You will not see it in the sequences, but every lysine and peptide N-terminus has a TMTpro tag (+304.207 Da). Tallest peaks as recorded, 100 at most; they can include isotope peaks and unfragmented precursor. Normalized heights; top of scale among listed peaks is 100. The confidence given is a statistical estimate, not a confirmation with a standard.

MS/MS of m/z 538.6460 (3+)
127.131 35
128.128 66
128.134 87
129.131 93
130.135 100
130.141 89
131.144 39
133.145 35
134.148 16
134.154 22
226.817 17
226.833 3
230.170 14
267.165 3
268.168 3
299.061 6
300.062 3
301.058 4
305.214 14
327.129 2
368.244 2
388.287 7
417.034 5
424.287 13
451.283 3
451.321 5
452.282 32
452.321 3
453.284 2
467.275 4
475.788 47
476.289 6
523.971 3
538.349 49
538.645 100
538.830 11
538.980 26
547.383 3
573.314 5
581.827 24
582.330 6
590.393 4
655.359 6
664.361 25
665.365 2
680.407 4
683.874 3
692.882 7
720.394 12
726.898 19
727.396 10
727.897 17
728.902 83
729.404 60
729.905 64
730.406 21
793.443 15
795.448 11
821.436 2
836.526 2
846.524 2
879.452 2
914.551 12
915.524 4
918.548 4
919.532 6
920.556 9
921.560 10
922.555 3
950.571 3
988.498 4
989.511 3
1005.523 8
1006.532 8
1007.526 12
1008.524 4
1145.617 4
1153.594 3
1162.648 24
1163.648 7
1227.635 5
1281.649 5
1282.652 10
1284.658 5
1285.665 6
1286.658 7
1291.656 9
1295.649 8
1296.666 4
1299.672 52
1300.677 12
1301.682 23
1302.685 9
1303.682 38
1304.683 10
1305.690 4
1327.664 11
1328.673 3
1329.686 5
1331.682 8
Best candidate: FPDNTQKR (confidence 99%)
Modifications: only the fixed ones | Calculated monoisotopic mass: 1612.9182 Da | Precursor error: -1.3 ppm | Backbone bonds with an ion: 4 of 7 | From protein: Putative polysaccharide deacetylase (Bd3279, Q6MI90) | Position in protein: 146-153 | Precursor neutral mass: 1612.916 Da
Interpreted peaks: p 3+ (538.645), reporter (130.135), reporter (129.131), reporter (130.141), reporter (128.134), reporter (128.128), y5 2+ (475.788), reporter (131.144), reporter (127.131), reporter (133.145), b1 (452.282), p 3+ isotope (538.980), b3 (664.361), y7 2+ (581.827), y7 (1162.648), reporter (134.154), reporter (134.148), whole tag (305.214), a1 (424.287), y7 isotope (1163.648), y5 2+ isotope (476.289), y7 2+ isotope (582.330), y7-NH3 2+ (573.314), y2-NH3 (590.393), y5-NH3 2+ (467.275), y7-NH3 (1145.617), y5 (950.571), y4 (836.526), b3 isotope (665.365), b1 isotope (453.284), y3 2+ (368.244), b5 (879.452), PDN internal (327.129)

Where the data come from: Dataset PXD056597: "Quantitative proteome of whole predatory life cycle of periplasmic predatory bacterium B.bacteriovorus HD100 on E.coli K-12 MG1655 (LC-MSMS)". The sample derives from Bdellovibrio bacteriovorus HD100. Conditions of this sample: strain: HD100 and K-12 MG1655; material: cell pellet; genotype: wild type; medium: Ca/HEPES buffer. The digest was prepared with trypsin. Which instrument? Orbitrap Fusion Lumos.